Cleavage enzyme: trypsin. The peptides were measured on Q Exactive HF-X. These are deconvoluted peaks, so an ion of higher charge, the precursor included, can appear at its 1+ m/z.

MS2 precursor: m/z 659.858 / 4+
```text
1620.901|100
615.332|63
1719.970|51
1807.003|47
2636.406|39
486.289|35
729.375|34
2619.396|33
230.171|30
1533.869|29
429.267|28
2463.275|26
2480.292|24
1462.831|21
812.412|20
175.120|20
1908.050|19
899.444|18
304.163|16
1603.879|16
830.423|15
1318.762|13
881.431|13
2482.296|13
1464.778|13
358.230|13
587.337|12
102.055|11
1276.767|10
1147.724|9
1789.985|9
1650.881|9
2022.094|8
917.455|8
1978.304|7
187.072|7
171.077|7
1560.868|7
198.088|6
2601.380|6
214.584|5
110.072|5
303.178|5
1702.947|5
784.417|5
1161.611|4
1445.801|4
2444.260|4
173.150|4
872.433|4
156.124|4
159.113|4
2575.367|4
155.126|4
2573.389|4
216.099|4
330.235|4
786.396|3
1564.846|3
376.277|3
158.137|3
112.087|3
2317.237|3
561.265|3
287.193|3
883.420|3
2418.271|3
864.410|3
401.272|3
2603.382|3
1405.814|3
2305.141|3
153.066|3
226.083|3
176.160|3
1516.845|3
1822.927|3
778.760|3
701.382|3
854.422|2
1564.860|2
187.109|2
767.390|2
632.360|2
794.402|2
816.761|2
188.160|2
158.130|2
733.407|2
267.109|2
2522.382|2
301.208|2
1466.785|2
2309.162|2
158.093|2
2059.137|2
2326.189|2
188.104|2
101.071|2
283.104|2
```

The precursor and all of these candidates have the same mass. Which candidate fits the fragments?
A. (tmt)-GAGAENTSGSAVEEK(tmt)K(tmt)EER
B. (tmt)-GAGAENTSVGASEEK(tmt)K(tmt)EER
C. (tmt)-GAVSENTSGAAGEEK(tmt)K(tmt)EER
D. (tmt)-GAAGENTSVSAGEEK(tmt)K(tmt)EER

The answer is D. A count of matched b and y ions gives 16 for A, 17 for B, 9 for C and 20 for D.

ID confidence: 99%
Explained peaks:
1620.901	y10
615.332	b5
1719.970	y11
1807.003	y12
2636.406	precursor
486.289	b4
729.375	b6
230.171	whole tag
1533.869	y9
429.267	b3
1462.831	y8
812.412	b7-18
175.120	y1
1908.050	y13
899.444	b8-18
304.163	y2
1603.879	y10-17
830.423	b7
358.230	b2
587.337	a5
102.055	immonium E
1276.767	y6
1147.724	y5
1789.985	y12-17
2022.094	y14
917.455	b8
187.072	internal GE
198.088	internal NT-18
1702.947	y11-17
1445.801	y8-17
159.113	internal SV-28
216.099	internal NT
330.235	a2
112.087	immonium R-17
287.193	b1
401.272	a3
1405.814	y7
1516.845	y9-17
701.382	a6
187.109	internal SV
158.093	y1-17
188.104	internal NT-28